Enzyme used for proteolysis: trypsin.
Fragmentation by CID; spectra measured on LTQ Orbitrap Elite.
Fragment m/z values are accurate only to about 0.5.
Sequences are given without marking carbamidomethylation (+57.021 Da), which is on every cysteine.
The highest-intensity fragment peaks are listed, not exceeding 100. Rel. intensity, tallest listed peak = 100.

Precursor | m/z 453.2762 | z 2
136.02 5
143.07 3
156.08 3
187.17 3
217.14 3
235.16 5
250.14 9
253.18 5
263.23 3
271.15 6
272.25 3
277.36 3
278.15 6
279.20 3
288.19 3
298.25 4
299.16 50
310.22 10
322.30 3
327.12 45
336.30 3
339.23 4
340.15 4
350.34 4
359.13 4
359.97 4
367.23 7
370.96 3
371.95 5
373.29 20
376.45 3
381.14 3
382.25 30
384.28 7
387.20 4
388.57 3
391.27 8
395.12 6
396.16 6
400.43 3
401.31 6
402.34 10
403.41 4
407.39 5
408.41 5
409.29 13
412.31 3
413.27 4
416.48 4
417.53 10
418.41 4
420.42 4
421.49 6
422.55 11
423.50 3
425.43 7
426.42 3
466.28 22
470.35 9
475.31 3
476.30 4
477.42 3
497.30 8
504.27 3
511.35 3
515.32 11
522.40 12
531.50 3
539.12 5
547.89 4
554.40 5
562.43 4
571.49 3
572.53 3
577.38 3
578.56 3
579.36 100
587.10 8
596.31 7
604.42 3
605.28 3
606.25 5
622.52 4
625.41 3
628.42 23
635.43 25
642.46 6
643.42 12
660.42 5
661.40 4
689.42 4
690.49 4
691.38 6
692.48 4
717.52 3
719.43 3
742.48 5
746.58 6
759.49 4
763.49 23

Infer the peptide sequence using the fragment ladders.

Precursor m/z 453.2762, charge 2+, neutral mass 904.538 Da.

y series from the C-terminal end, starting value H2O + H+ (19.018):
y2 310.22: +291.20 = tentatively C(+57.02) + M, or K/Q + Y, order unknown
y3 409.29: +99.07 = V
y4 522.40: +113.11 = L/I
y5 635.43: +113.03 = L/I
y6 763.49: +128.06 = K/Q
Last y ion to whole peptide (MH+): 142.06 = a mass that would fit A + A

b series, read from the N-terminus, starting from a proton (1.007):
b2 143.07: +142.06 = a mass that would fit A + A
b3 271.15: +128.08 = K/Q
b4 384.28: +113.13 = L/I
b5 497.30: +113.02 = L/I
b7 759.49: +262.19 = tentatively D + F, or D + M(+15.99), or M + M, or V + Y, order unknown
The gap from the last b ion to the whole peptide (MH+, less water) is 128.04, which corresponds to K/Q

Across the two ladders, b 759.49 to the complement of y 310.22: 163.16 = Y

Combined: [142.06 Da](K/Q)LLVY(K/Q). These steps give only the mass of each gap. Each L may be isoleucine.

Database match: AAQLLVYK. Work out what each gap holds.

AA accounts for the 142.06 gap (calc. 142.074).
Its calculated mass is 904.538 Da, and the precursor gives 904.538.

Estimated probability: 99%
Peak assignments: 136.02 = immonium Y, 143.07 = b(2), 253.18 = b(3)-18, 271.15 = b(3), 310.22 = y(2), 367.23 = b(4)-17, 382.25 = y(6)^2, 384.28 = b(4), 391.27 = y(3)-18, 409.29 = y(3), 497.30 = b(5), 522.40 = y(4), 579.36 = b(6)-17, 635.43 = y(5), 742.48 = b(7)-17, 759.49 = b(7), 763.49 = y(6)